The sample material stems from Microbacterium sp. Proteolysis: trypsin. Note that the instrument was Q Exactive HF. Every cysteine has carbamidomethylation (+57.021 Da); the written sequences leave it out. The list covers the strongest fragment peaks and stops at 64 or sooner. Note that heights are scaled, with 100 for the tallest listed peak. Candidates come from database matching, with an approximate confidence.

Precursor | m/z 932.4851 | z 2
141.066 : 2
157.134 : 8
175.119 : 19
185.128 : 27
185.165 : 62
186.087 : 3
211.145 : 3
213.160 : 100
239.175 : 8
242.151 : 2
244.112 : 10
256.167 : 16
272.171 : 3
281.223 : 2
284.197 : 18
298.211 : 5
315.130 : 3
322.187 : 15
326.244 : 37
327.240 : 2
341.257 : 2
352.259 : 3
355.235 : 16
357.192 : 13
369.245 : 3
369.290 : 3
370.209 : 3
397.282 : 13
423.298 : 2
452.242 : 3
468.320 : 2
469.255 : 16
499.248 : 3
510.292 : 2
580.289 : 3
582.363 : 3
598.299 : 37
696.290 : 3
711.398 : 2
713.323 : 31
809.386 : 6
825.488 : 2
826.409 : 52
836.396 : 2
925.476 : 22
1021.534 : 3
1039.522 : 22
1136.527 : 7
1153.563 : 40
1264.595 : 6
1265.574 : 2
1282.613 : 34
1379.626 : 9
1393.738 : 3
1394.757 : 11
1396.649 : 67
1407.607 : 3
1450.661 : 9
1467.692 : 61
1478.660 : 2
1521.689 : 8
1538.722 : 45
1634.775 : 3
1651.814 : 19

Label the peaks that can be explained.
175.119 = y1 | 322.187 = y2 | 469.255 = y3 | 598.299 = y4 | 713.323 = y5 | 826.409 = y6 | 925.476 = y7 | 1039.522 = y8 | 1153.563 = y9 | 1282.613 = y10 | 1396.649 = y11 | 1467.692 = y12 | 1538.722 = y13 | 1651.814 = y14 | 213.160 = b2 | 326.244 = b3 | 397.282 = b4 | 468.320 = b5 | 582.363 = b6 | 711.398 = b7 | 580.289 = y4-H2O | 809.386 = y6-NH3 | 1136.527 = y9-NH3 | 1264.595 = y10-H2O | 1265.574 = y10-NH3 | 1379.626 = y11-NH3 | 1450.661 = y12-NH3 | 1521.689 = y13-NH3 | 1634.775 = y14-NH3 | 1021.534 = b10-NH3 | 185.165 = a2 | 157.134 = internal LA-CO | 185.128 = internal LA | 186.087 = internal AN | 256.167 = internal LAA | 284.197 = internal VLA | 315.130 = internal ANE | 355.235 = internal VLAA | 370.209 = internal LAAN

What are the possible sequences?
  LVLAANENNVLDEFFR [99%]

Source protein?
Threonine synthase (thrC, A0A4Y4B651, Microbacterium maritypicum), residues 276 to 291 (shared; other genes: 1).

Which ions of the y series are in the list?
y1, y2, y3, y4, y5, y6, y7, y8, y9, y10, y11, y12, y13 and y14.